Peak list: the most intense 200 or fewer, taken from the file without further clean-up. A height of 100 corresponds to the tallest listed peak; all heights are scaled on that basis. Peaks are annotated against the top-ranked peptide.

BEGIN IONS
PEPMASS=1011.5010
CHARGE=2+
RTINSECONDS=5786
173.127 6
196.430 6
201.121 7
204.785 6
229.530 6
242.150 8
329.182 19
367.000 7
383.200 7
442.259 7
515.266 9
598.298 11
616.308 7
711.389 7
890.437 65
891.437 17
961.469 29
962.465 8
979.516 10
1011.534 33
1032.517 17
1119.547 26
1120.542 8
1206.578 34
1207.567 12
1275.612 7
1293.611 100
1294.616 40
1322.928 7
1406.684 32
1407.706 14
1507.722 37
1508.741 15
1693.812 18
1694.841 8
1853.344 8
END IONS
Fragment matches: y12 at 1293.61; y7 at 890.44; y12 isotope at 1294.62; y14 at 1507.72; y11 at 1206.58; y13 at 1406.68; y8 at 961.47; y10 at 1119.55; b3 at 329.18; y15 at 1693.81; y9 at 1032.52; y7 isotope at 891.44; b5-H2O at 598.30; b4 at 515.27; y10 isotope at 1120.54; y8 isotope at 962.47; internal-LQ at 242.15; b6-H2O at 711.39; y12-H2O at 1275.61; b5 at 616.31; b2 at 201.12; a2 at 173.13
Shortlist:
1. SLQWTISSSAAPETWTTR (prob. 99%)
Modifications: none
Formula: C89H136N24O30
Theoretical neutral mass: 2020.9854 Da
Precursor mass error: +1.0 ppm
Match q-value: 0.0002
Protein match: Vitellogenin (RvY_01073-1, A0A1D1UL42)
Residues: 1289-1306
Organism: Ramazzottius varieornatus
Residues whose order the peaks leave open: S1-L2, P12-R18

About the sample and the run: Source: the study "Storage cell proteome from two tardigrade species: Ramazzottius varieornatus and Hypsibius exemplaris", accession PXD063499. The study's record names Ramazzottius varieornatus and Hypsibius exemplaris. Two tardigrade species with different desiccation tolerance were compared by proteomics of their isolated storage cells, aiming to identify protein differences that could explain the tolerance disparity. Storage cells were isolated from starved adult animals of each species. Experimental condition: material: storage cells; treatment: starved 48 h. Proteins were cut into peptides with trypsin. Precursors were fragmented using HCD; instrument: Orbitrap Exploris 480.